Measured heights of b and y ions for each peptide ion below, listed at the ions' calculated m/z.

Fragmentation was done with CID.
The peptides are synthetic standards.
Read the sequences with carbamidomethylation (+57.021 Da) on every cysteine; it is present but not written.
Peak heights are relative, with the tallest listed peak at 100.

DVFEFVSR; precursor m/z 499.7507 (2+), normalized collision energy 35
* 175.119 2.0 (y1)
* 215.103 30.0 (b2)
* 262.151 14.0 (y2)
* 361.219 14.0 (y3)
* 362.171 14.0 (b3)
* 392.703 54.0 (y6 2+)
* 442.237 3.0 (y7 2+)
* 491.214 40.0 (b4)
* 508.288 34.0 (y4)
* 637.330 30.0 (y5)
* 638.282 18.0 (b5)
* 737.350 10.0 (b6)
* 784.399 100.0 (y6)
* 824.383 3.0 (b7)

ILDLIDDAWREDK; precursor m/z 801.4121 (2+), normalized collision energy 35
* 227.175 2.0 (b2)
* 262.140 7.0 (y2)
* 342.202 57.0 (b3)
* 391.182 4.0 (y3)
* 402.704 3.0 (y6 2+)
* 455.286 30.0 (b4)
* 460.217 3.0 (y7 2+)
* 517.731 4.0 (y8 2+)
* 547.283 20.0 (y4)
* 568.370 9.0 (b5)
* 574.273 8.0 (y9 2+)
* 606.325 2.0 (b10 2+)
* 630.815 39.0 (y10 2+)
* 670.846 2.0 (b11 2+)
* 683.397 16.0 (b6)
* 688.328 62.0 (y11 2+)
* 728.359 3.0 (b12 2+)
* 733.363 23.0 (y5)
* 744.870 19.0 (y12 2+)
* 804.400 15.0 (y6)
* 869.461 3.0 (b8)
* 919.427 77.0 (y7)
* 1034.454 100.0 (y8)
* 1055.541 2.0 (b9)
* 1147.538 45.0 (y9)
* 1211.642 10.0 (b10)
* 1260.622 10.0 (y10)
* 1340.684 19.0 (b11)
* 1375.649 19.0 (y11)
* 1455.711 19.0 (b12)

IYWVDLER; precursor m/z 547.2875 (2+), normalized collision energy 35
* 277.155 24.0 (b2)
* 304.162 2.0 (y2)
* 409.214 8.0 (y6 2+)
* 417.246 4.0 (y3)
* 463.234 13.0 (b3)
* 490.745 4.0 (y7 2+)
* 532.273 17.0 (y4)
* 562.302 4.0 (b4)
* 631.341 25.0 (y5)
* 677.329 2.0 (b5)
* 790.413 1.0 (b6)
* 817.420 100.0 (y6)
* 919.456 1.0 (b7)
* 980.484 5.0 (y7)

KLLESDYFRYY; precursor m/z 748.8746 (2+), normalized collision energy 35
* 242.186 5.0 (b2)
* 345.145 5.0 (y2)
* 355.270 8.0 (b3)
* 484.313 10.0 (b4)
* 501.246 15.0 (y3)
* 571.345 4.0 (b5)
* 576.806 42.0 (b9 2+)
* 628.285 1.0 (y9 2+)
* 648.314 23.0 (y4)
* 658.338 50.0 (b10 2+)
* 684.827 2.0 (y10 2+)
* 686.372 43.0 (b6)
* 811.377 82.0 (y5)
* 849.435 8.0 (b7)
* 926.404 29.0 (y6)
* 996.504 10.0 (b8)
* 1013.436 94.0 (y7)
* 1142.479 68.0 (y8)
* 1152.605 6.0 (b9)
* 1255.563 100.0 (y9)
* 1368.647 49.0 (y10)

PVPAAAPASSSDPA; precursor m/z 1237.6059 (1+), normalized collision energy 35
* 507.293 6.0 (b6)
* 675.382 4.0 (b8)
* 731.321 21.0 (y8)
* 762.414 2.0 (b9)
* 802.358 7.0 (y9)
* 849.446 3.0 (b10)
* 936.479 4.0 (b11)
* 1051.505 100.0 (b12)
* 1148.558 2.0 (b13)

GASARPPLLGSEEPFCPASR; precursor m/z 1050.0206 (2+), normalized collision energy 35
* 430.241 6.0 (y4)
* 443.236 23.0 (b5)
* 590.271 5.0 (y5)
* 731.853 1.0 (y13 2+)
* 737.340 2.0 (y6)
* 750.426 6.0 (b8)
* 755.388 1.0 (b15 2+)
* 780.380 2.0 (y14 2+)
* 828.906 43.0 (y15 2+)
* 834.393 100.0 (y7)
* 835.404 53.0 (b16 2+)
* 863.510 8.0 (b9)
* 906.957 5.0 (y16 2+)
* 919.449 2.0 (b18 2+)
* 920.531 4.0 (b10)
* 942.475 10.0 (y17 2+)
* 963.435 37.0 (y8)
* 985.991 5.0 (y18 2+)
* 1007.563 6.0 (b11)
* 1092.478 4.0 (y9)
* 1136.606 37.0 (b12)
* 1179.510 6.0 (y10)
* 1236.531 21.0 (y11)
* 1265.648 77.0 (b13)
* 1349.615 10.0 (y12)
* 1362.701 2.0 (b14)
* 1462.699 2.0 (y13)
* 1509.770 7.0 (b15)
* 1559.752 4.0 (y14)
* 1656.805 48.0 (y15)
* 1669.800 9.0 (b16)
* 1837.890 2.0 (b18)
* 1924.922 5.0 (b19)

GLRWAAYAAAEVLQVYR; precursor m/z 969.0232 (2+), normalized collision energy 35
* 327.214 18.0 (b3)
* 338.182 3.0 (y2)
* 437.251 7.0 (y3)
* 445.238 3.0 (b8 2+)
* 480.756 6.0 (b9 2+)
* 513.293 6.0 (b4)
* 516.275 7.0 (b10 2+)
* 560.311 3.0 (y10 2+)
* 565.309 10.0 (y4)
* 580.796 13.0 (b11 2+)
* 584.330 7.0 (b5)
* 630.330 8.0 (b12 2+)
* 641.843 2.0 (y11 2+)
* 655.367 10.0 (b6)
* 677.362 2.0 (y12 2+)
* 678.393 15.0 (y5)
* 686.872 5.0 (b13 2+)
* 712.880 3.0 (y13 2+)
* 750.902 3.0 (b14 2+)
* 777.462 72.0 (y6)
* 800.436 5.0 (b15 2+)
* 805.920 2.0 (y14 2+)
* 818.431 15.0 (b7)
* 883.970 11.0 (y15 2+)
* 889.468 21.0 (b8)
* 906.504 19.0 (y7)
* 940.513 8.0 (y16 2+)
* 960.505 100.0 (b9)
* 977.541 25.0 (y8)
* 1031.542 16.0 (b10)
* 1048.579 50.0 (y9)
* 1119.616 61.0 (y10)
* 1160.585 81.0 (b11)
* 1259.653 25.0 (b12)
* 1282.679 55.0 (y11)
* 1353.716 46.0 (y12)
* 1372.737 27.0 (b13)
* 1424.753 44.0 (y13)
* 1500.796 19.0 (b14)
* 1599.864 17.0 (b15)
* 1610.833 63.0 (y14)
* 1762.927 26.0 (b16)

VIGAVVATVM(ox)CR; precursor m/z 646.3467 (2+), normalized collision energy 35
* 213.160 3.0 (b2)
* 270.181 7.0 (b3)
* 335.150 11.0 (y2)
* 341.218 18.0 (b4)
* 426.707 16.0 (y7 2+)
* 440.287 39.0 (b5)
* 476.241 2.0 (y8 2+)
* 482.185 41.0 (y3)
* 511.760 19.0 (y9 2+)
* 539.355 38.0 (b6)
* 540.270 15.0 (y10 2+)
* 581.253 47.0 (y4)
* 596.812 3.0 (y11 2+)
* 610.392 34.0 (b7)
* 682.301 65.0 (y5)
* 711.440 14.0 (b8)
* 753.338 86.0 (y6)
* 810.508 13.0 (b9)
* 852.407 100.0 (y7)
* 951.475 32.0 (y8)
* 957.544 8.0 (b10)
* 1022.512 5.0 (y9)
* 1079.534 21.0 (y10)
* 1117.574 5.0 (b11)

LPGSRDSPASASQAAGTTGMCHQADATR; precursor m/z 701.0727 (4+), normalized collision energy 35
* 347.204 7.0 (y3)
* 441.227 3.0 (b9 2+)
* 462.231 3.0 (y4)
* 479.712 3.0 (y8 2+)
* 484.743 2.0 (b10 2+)
* 511.299 6.0 (b5)
* 516.561 1.0 (y15 3+)
* 520.262 8.0 (b11 2+)
* 533.268 4.0 (y5)
* 545.232 4.0 (y9 2+)
* 559.247 3.0 (y16 3+)
* 563.778 9.0 (b12 2+)
* 573.743 14.0 (y10 2+)
* 588.258 4.0 (y17 3+)
* 611.937 3.0 (y18 3+)
* 624.266 14.0 (y11 2+)
* 626.326 3.0 (b6)
* 627.807 18.0 (b13 2+)
* 640.948 3.0 (y19 3+)
* 661.326 6.0 (y6)
* 663.326 57.0 (b14 2+)
* 664.627 12.0 (y20 3+)
* 674.790 16.0 (y12 2+)
* 713.358 3.0 (b7)
* 714.321 2.0 (b22 3+)
* 725.988 2.0 (y22 3+)
* 727.355 4.0 (b16 2+)
* 738.820 100.0 (y14 2+)
* 764.331 2.0 (y23 3+)
* 774.338 76.0 (y15 2+)
* 777.879 3.0 (b17 2+)
* 780.687 2.0 (b24 3+)
* 798.385 5.0 (y7)
* 810.410 1.0 (b8)
* 819.029 5.0 (b25 3+)
* 828.403 4.0 (b18 2+)
* 838.367 23.0 (y16 2+)
* 856.914 3.0 (b19 2+)
* 864.382 15.0 (y26 3+)
* 876.391 1.0 (b27 3+)
* 881.448 17.0 (b9)
* 896.733 9.0 (y27 3+)
* 917.402 4.0 (y18 2+)
* 922.434 2.0 (b20 2+)
* 958.416 4.0 (y8)
* 960.918 4.0 (y19 2+)
* 968.480 3.0 (b10)
* 996.437 2.0 (y20 2+)
* 1002.449 1.0 (b21 2+)
* 1039.517 6.0 (b11)
* 1089.456 1.0 (y9)
* 1126.549 2.0 (b12)

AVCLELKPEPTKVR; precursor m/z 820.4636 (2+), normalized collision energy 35
* 274.187 6.0 (y2)
* 331.143 15.0 (b3)
* 402.282 3.0 (y3)
* 413.743 3.0 (y7 2+)
* 444.228 7.0 (b4)
* 456.255 3.0 (b8 2+)
* 477.790 2.0 (y8 2+)
* 503.330 1.0 (y4)
* 534.332 2.0 (y9 2+)
* 569.302 2.0 (b10 2+)
* 573.270 25.0 (b5)
* 598.854 2.0 (y10 2+)
* 600.383 83.0 (y5)
* 655.396 9.0 (y11 2+)
* 686.354 27.0 (b6)
* 729.425 5.0 (y6)
* 733.408 1.0 (b13 2+)
* 735.411 34.0 (y12 2+)
* 784.945 4.0 (y13 2+)
* 826.478 100.0 (y7)
* 911.502 3.0 (b8)
* 954.573 62.0 (y8)
* 1040.544 14.0 (b9)
* 1067.657 44.0 (y9)
* 1196.700 19.0 (y10)
* 1309.784 6.0 (y11)
* 1366.740 2.0 (b12)
* 1465.808 5.0 (b13)
* 1469.814 1.0 (y12)